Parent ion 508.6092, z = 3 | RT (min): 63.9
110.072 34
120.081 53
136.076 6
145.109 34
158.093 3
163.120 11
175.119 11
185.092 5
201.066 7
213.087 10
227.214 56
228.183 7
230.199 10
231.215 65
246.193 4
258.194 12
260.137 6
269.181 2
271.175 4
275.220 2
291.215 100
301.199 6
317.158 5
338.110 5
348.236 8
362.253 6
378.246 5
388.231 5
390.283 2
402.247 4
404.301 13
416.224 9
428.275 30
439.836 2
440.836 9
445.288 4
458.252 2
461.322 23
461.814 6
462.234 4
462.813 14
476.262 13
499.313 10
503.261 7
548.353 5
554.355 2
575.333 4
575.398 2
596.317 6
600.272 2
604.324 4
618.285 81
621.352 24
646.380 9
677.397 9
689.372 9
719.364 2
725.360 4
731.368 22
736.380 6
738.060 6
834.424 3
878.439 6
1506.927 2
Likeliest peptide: [+144.1021]-N[+0.9840]GVSDIFFAHK[+144.1021] (firm, 99%)
Mods: an iTRAQ 4-plex tag on the N-terminus, deamidation on N1 and an iTRAQ 4-plex tag on K11; Formula: C65[13C]6H106N16[15N]2O19; Theoretical neutral mass: 1522.8024 Da; Share of listed intensity explained: 49%; Bond coverage: 10 of 10; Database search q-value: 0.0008; Measured neutral mass: 1522.806 Da
Fragment assignments:
110.072 34 H immonium
120.081 53 F immonium
136.076 6 ?
145.109 34 cleaved tag
158.093 3 ?
163.120 11 ?
175.119 11 ?
185.092 5 ?
201.066 7 ?
213.087 10 ?
227.214 56 ?
228.183 7 ?
230.199 10 ?
231.215 65 ?
246.193 4 ?
258.194 12 ?
260.137 6 b1
269.181 2 ?
271.175 4 ?
275.220 2 ?
291.215 100 y1
301.199 6 ?
317.158 5 b2
338.110 5 ?
348.236 8 ?
362.253 6 ?
378.246 5 ?
388.231 5 a3
390.283 2 ?
402.247 4 ?
404.301 13 ?
416.224 9 b3
428.275 30 y2
439.836 2 ?
440.836 9 ?
445.288 4 ?
458.252 2 ?
461.322 23 ?
461.814 6 ?
462.234 4 ?
462.813 14 ?
476.262 13 ?
499.313 10 y3
503.261 7 b4
548.353 5 ?
554.355 2 ?
575.333 4 ?
575.398 2 ?
596.317 6 ?
600.272 2 b5-H2O
604.324 4 ?
618.285 81 b5
621.352 24 ?
646.380 9 y4
677.397 9 ?
689.372 9 ?
719.364 2 ?
725.360 4 ?
731.368 22 b6
736.380 6 ?
738.060 6 ?
834.424 3 ?
878.439 6 b7
1506.927 2 ?

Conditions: The sample was prepared from Neisseria gonorrhoeae. Recorded for this sample: material: cells; medium: GC agar; time: 20 h growth; extract: whole-cell lysate, tryptic peptides; itraq channels: reference strain ATCC 49226 (114) and three cephalosporin-resistant clinical isolates (115, 116, 117). The protease here was trypsin. The spectra were recorded on Q Exactive.